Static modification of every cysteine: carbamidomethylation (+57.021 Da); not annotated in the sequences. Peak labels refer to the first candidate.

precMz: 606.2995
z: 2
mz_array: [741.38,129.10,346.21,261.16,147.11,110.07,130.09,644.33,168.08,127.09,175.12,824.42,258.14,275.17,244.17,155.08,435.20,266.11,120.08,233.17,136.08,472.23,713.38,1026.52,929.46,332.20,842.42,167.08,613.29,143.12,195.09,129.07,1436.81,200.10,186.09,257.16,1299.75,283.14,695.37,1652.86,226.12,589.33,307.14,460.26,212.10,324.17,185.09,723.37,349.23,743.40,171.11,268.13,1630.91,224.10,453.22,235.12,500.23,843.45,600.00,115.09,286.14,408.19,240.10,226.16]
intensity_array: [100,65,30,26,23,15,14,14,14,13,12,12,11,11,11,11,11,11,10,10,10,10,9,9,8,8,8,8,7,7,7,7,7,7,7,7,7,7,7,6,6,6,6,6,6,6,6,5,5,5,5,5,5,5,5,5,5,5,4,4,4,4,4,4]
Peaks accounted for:
147.11 → y1+
644.33 → y6+
741.38 → y7+
842.42 → y8+
929.46 → y9+
1026.52 → y10+
129.07 → b2+
186.09 → b3+
283.14 → b4+
129.10 → y1-H2O+
130.09 → y1-NH3+
723.37 → y7-H2O+
824.42 → y8-H2O+
168.08 → b3-H2O+
212.10 → internal-GGP
Interpretation: AGGPSTPPGIS(fo)DK
Estimated confidence: 0.85
Lower-ranked matches: n/a
PTMs: formylation on S11 | Error: +1.2 ppm | Intensity explained: 43% | Species: Brachypodium distachyon | Measured neutral mass: 1210.584 Da

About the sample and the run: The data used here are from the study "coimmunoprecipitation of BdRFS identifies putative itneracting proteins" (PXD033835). Organism: Brachypodium distachyon. Conditions of this sample: material: leaf; health: healthy; extract: co-immunoprecipitation eluate, in-gel trypsin digest. Proteins were proteolysed with trypsin. The spectra were recorded on Q Exactive HF. Fragment peaks have been charge-reduced to 1+ wherever their charge could be determined.